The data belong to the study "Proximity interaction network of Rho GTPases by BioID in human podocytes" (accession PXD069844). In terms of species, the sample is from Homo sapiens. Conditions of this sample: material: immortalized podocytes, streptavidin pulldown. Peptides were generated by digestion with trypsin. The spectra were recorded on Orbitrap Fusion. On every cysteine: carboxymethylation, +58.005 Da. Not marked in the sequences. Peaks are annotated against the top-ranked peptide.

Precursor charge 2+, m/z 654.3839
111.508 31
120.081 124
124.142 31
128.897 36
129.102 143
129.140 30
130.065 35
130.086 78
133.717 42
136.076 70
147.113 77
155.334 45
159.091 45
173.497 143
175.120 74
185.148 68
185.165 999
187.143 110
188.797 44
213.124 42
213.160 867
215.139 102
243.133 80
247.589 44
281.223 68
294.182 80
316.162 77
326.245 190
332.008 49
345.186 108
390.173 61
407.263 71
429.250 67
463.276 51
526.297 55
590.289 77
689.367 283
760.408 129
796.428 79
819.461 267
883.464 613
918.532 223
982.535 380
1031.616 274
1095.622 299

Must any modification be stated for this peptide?
Yes. Modification entry: oxidation on M7.

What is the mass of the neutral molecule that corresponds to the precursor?
1306.753 Da, found by subtracting 1.00728 from the m/z and multiplying the difference by 2.

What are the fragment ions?
147.113 = y1 +K, 294.182 = y2 +F, 407.263 = y3 +L, 796.428 = y6 +LM(ox)E, 883.464 = y7 +S, 982.535 = y8 +V, 1095.622 = y9 +I, 213.160 = b2 +LV, 326.245 = b3 +I, 129.102 = y1-H2O, 130.086 = y1-NH3, 819.461 = y7-CH4SO, 918.532 = y8-CH4SO, 1031.616 = y9-CH4SO, 185.165 = a2, 215.139 = int. EL-CO, 243.133 = int. EL, 390.173 = int. LM(ox)E, 120.081 = imm F

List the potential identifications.
LVIVSLM(ox)ELFK (confident)

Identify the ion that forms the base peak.
The ion observed at m/z 185.165 is a2. It represents the first 2 residues (LV), charge 1+, minus CO.

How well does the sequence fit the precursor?
-2.9 ppm, based on a calculated m/z of 654.3858.